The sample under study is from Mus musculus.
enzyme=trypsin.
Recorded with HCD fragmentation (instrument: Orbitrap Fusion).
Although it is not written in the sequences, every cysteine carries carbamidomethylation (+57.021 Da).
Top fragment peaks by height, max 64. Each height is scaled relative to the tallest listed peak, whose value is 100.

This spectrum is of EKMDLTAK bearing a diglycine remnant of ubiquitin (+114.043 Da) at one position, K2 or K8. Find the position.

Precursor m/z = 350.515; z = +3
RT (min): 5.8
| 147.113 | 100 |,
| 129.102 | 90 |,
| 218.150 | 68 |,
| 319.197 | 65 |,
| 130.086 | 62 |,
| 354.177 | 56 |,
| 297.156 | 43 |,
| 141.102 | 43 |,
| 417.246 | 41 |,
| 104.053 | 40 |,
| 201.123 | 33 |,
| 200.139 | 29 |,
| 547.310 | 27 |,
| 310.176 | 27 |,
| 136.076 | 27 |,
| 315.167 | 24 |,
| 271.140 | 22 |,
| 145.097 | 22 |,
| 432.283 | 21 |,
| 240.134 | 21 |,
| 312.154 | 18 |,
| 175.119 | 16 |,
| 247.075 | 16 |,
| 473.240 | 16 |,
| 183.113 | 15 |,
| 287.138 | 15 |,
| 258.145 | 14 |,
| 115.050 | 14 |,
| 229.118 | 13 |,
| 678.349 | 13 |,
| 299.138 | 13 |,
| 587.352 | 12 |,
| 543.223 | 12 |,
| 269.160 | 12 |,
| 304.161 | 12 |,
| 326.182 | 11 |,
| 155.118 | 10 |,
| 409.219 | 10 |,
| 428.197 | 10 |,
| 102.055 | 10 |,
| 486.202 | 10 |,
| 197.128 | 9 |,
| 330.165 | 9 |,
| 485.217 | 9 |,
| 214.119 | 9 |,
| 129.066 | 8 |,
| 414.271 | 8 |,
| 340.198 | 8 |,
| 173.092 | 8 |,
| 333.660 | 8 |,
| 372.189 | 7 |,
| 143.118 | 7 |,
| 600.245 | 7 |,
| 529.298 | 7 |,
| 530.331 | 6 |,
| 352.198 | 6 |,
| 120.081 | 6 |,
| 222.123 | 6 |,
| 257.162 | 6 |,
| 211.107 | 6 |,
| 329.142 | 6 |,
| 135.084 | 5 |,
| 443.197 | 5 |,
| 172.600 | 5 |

The modified residue is K2: EK(+114.04)MDLTAK. With the modification on K2 there is a fit to y1 at 147.113, y2 at 218.150 and y3 at 319.197; with it on K8 there is not.

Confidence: near certain, 99%
Identified fragments:
a1: 102.055
M immonium: 104.053
y1-18: 129.102
y1-17: 130.086
internal-TA-28: 145.097
y1: 147.113
internal-TA: 173.092
y2-18: 200.139
y2-17: 201.123
y2: 218.150
internal-DL: 229.118
internal-MD: 247.075
internal-DLT-18: 312.154
y3: 319.197
internal-DLT: 330.165
b2-18: 354.177
b2: 372.189
y4-18: 414.271
y4: 432.283
b3-18: 485.217
b3-17: 486.202
y5-18: 529.298
y5: 547.310
b4-18: 600.245
y6: 678.349